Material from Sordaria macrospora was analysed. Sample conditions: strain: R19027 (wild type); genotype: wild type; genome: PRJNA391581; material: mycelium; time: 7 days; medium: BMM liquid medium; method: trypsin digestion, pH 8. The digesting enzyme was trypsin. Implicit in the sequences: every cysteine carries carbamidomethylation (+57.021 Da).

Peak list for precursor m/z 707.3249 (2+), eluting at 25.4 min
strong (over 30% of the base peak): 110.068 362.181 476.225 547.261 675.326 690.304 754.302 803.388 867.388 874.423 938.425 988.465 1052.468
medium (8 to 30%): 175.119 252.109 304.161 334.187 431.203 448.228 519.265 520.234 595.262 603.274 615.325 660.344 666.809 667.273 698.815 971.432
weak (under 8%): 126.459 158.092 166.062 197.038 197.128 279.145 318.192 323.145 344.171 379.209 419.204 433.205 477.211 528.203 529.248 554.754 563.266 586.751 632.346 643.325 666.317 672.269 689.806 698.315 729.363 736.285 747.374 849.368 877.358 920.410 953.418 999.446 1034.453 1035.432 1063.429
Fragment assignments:
547.261,b5
362.181,b3
476.225,b4
988.465,y9-64
754.302,y6
1052.468,y9
690.304,y6-64
938.425,y8
867.388,y7
874.423,y8-64
803.388,y7-64
675.326,parent-64^2
334.187,a3
304.161,y2
660.344,b6
175.119,y1
448.228,a4
520.234,y4
595.262,y10^2
252.109,int HN
698.815,parent-17^2
667.273,y5
519.265,a5
603.274,y5-64
563.266,y10-64^2
729.363,b7-18
1035.432,y9-17
1034.453,y9-18
920.410,y8-18
643.325,b6-17
586.751,y10-17^2
433.205,y3
736.285,y6-18
747.374,b7
698.315,parent-18^2
197.128,a2
849.368,y7-18
529.248,b5-18
158.092,y1-17
323.145,int HNA
344.171,b3-18
Top hit: (pyro)-QIHNALSM(ox)SEER (0.99)
Chemical formula: C57H92N18O22S
Precursor mass error: -0.1 ppm
Matched intensity: 86%
From protein: Trehalose-6-phosphate phosphatase (SMACR_07606, A0A8S9A197)
Precursor neutral mass: 1412.635 Da